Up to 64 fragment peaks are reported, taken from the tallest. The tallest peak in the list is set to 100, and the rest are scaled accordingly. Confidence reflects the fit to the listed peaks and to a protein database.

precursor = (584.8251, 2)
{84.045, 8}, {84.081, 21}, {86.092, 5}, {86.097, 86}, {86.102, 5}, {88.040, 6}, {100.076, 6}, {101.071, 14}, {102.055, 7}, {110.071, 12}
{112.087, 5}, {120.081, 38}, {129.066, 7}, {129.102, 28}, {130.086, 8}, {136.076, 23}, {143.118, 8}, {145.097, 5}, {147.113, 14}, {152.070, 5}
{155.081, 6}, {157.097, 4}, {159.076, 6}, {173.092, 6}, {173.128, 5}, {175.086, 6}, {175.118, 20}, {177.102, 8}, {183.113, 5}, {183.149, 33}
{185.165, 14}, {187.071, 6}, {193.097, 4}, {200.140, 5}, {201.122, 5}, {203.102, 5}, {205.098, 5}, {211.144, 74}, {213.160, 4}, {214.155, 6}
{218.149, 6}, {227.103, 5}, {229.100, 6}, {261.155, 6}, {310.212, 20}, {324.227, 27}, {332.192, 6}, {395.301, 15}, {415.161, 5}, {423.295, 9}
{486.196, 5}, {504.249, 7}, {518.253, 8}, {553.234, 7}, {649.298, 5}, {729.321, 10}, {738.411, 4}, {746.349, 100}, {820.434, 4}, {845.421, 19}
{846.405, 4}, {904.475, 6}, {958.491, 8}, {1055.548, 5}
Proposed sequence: LPLVPMGEANK, probability 0.99
PTMs: none | Precursor error: +3.0 ppm | Matched intensity: 67% | Protein: 4-hydroxy-tetrahydrodipicolinate synthase (dapA, E6MK28) | Location: 272-282 | Protein's organism: Pseudoramibacter alactolyticus | Neutral mass: 1167.636 Da
Labelled peaks: [(84.045, "Imm-E-H2O"), (84.081, "Imm-K-NH3"), (86.097, "Imm-L/I"), (102.055, "Imm-E"), (129.102, "y1-H2O+"), (130.086, "y1-NH3+"), (147.113, "y1+"), (159.076, "int. GE-CO"), (183.149, "a2+"), (185.165, "int. LV-CO"), (187.071, "int. GE"), (211.144, "b2+"), (213.160, "int. LV"), (229.100, "int. PM"), (261.155, "y2+"), (310.212, "int. PLV"), (324.227, "b3+"), (332.192, "y3+"), (395.301, "a4+"), (415.161, "int. PMGE"), (423.295, "b4+"), (518.253, "y5+"), (649.298, "y6+"), (729.321, "y7-NH3+"), (746.349, "y7+"), (845.421, "y8+"), (958.491, "y9+"), (1055.548, "y10+")]

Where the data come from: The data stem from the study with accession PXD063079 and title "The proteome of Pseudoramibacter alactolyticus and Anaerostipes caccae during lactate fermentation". Organisms in this study: Anaerostipes caccae and Pseudoramibacter alactolyticus. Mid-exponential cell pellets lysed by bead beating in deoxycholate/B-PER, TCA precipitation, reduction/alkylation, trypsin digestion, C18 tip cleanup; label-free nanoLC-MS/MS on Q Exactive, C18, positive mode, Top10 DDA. Sample conditions: material: cells; time: mid-exponential phase. Proteolysis was carried out with trypsin. Acquired on Q Exactive with HCD.